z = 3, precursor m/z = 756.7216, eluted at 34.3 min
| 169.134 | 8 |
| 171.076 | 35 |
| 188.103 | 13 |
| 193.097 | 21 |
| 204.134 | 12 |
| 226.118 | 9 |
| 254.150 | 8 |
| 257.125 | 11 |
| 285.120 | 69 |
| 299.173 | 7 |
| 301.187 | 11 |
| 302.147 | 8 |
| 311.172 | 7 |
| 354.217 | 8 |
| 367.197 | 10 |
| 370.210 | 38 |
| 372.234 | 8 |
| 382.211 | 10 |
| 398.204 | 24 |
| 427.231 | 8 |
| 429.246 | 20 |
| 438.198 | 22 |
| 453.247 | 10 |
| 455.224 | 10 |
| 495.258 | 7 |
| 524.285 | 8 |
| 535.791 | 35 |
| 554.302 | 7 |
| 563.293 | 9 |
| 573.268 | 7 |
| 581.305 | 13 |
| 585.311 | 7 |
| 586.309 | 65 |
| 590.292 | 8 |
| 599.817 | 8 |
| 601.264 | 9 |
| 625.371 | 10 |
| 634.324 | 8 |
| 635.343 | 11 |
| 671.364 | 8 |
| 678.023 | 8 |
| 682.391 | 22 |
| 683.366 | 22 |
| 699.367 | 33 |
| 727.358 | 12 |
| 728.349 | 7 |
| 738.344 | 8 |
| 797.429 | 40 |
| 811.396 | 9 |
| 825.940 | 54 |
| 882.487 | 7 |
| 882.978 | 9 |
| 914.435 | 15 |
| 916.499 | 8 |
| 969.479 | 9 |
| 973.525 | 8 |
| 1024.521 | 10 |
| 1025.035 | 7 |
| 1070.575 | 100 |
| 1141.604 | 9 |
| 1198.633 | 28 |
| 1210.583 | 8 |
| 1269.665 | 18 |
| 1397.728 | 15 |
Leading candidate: GYP(ox)GNIGPVGAAGAPGPHGPVGPAGK
How sure: 70%
Other candidates: something unlisted (confidence 30%)
Peak labels: P(ox)G internal at 171.076, a2 at 193.097, y2 at 204.134, GAP internal at 226.118, GPV internal at 254.150, GAAG internal at 257.125, P(ox)GN internal at 285.120, VGAA internal at 299.173, GPVG internal at 311.172, NIGP internal at 382.211, P(ox)GNI internal at 398.204, y5 at 429.246, PVGAAG internal at 453.247, P(ox)GNIG internal at 455.224, y12^2+ at 535.791, y14^2+ at 599.817, b6-17 at 601.264, y7 at 625.371, y15^2+ at 635.343, y8 at 682.391, y17^2+ at 699.367, y19^2+ at 797.429, y20^2+ at 825.940, y21^2+ at 882.487, y10 at 916.499, y11 at 973.525, y12 at 1070.575, y13 at 1141.604, y14 at 1198.633, y15 at 1269.665, y17 at 1397.728

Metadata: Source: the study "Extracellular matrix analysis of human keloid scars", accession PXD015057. Sample source (organism): Homo sapiens. The sample: material: dermis (de-epithelialized skin); extract: 4 M guanidine hydrochloride (integral ECM fraction). The protein sample was treated with trypsin for digestion. Acquisition was done on Q Exactive.